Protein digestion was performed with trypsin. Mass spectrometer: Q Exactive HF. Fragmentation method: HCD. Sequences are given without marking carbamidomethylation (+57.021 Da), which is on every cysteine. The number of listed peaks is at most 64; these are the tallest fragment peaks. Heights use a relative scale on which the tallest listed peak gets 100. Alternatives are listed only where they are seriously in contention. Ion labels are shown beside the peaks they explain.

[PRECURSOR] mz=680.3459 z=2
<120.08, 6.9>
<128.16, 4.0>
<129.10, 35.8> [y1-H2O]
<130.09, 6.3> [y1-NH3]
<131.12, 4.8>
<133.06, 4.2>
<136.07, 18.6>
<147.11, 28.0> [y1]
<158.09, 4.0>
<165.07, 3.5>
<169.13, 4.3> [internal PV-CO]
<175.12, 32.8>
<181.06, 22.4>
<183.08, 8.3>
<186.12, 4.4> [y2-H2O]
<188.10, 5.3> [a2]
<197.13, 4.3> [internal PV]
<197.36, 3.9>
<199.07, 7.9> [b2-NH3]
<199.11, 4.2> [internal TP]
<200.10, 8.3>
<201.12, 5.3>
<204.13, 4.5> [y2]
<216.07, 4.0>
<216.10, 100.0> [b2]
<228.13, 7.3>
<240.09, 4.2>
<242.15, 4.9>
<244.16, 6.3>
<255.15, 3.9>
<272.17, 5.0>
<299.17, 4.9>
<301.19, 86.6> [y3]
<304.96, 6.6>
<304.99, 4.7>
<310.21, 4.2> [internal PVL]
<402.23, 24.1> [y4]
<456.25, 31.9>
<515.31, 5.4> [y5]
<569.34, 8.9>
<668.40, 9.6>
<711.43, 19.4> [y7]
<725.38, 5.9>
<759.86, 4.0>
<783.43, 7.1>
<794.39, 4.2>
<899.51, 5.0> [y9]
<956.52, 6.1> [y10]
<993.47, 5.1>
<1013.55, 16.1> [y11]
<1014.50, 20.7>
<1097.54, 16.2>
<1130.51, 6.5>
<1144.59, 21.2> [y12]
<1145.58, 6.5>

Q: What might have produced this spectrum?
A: SQMGGSTPVLTPGK
How sure: 99%

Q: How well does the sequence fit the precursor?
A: The m/z should be 680.3505 in theory, so the error is -6.7 ppm.